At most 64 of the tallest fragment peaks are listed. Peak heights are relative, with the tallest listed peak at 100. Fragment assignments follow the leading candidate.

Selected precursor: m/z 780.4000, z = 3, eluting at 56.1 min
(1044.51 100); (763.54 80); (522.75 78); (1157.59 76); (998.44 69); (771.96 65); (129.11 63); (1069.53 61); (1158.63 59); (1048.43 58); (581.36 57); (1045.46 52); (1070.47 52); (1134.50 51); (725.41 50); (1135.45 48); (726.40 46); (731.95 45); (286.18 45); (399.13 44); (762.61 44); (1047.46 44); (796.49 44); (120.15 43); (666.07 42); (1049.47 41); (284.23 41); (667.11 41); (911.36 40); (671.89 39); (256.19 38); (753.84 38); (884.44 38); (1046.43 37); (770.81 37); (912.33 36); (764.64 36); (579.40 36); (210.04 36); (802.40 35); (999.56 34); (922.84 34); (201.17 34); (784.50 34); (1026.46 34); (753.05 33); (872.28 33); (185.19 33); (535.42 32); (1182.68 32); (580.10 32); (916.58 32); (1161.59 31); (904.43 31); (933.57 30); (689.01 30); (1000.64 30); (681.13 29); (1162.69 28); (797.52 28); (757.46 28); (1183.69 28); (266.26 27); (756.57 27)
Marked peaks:
  284.23 y2
  581.36 y5
  725.41 y7
  796.49 y8
  911.36 y9
  998.44 y10
  1069.53 y11
  535.42 y11^2
  1182.68 y12
  201.17 b2
  802.40 b7
  1044.51 b9
  522.75 b9^2
  1157.59 b10
  579.40 b10^2
  129.11 y1-18
  266.26 y2-18
  797.52 y8 M+1
  999.56 y10 M+1
  1045.46 b9 M+1
  1158.63 b10 M+1
  1183.69 y12 M+1
Best candidate: EATSHYIIELLASDAGSPSLHK - very strong, 99%
Modifications: none; Chemical formula: C103H163N27O35; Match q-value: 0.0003; Protein's organism: Homo sapiens; Precursor neutral mass: 2338.178 Da; Residues whose order the peaks leave open: E1-A2, T3-I7, I8-E9, G16-S17, P18-L20, H21-K22

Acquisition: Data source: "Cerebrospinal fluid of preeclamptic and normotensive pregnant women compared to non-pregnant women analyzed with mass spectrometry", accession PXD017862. The sample was sourced from Homo sapiens. Experimental condition: material: cerebrospinal fluid; clinical group: non-pregnant. Digested with trypsin. Tandem mass spectra were obtained on Orbitrap Fusion Lumos by means of HCD fragmentation. Expect fragment mass errors of up to 0.5 m/z.